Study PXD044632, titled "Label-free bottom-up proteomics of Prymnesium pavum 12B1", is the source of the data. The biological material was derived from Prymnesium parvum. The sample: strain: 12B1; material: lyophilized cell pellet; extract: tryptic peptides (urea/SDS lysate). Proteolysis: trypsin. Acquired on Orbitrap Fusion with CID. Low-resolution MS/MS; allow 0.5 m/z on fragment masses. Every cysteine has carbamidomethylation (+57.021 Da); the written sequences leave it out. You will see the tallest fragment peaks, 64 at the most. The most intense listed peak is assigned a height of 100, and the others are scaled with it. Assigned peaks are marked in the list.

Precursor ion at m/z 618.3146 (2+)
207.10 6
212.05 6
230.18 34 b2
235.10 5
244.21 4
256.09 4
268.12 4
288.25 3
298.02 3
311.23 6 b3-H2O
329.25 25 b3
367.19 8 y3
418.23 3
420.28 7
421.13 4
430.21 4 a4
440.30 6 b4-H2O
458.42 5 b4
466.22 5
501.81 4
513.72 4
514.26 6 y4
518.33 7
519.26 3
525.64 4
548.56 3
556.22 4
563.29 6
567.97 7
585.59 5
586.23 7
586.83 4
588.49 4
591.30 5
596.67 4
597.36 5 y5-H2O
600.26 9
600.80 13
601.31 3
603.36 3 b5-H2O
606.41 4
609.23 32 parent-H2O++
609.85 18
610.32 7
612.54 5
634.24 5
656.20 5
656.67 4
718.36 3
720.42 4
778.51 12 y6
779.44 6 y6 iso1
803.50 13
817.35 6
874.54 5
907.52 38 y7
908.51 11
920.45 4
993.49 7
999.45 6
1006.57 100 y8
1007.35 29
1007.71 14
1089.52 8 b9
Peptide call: TKVEYTFGYK
How sure: 0.99
PTMs: none
Molecular formula: C59H86N12O17
Monoisotopic mass: 1234.6234 Da
Mass error: -7.1 ppm
Share of listed intensity explained: 50%
Cleavages seen: 6 of 9
Measured neutral mass: 1234.615 Da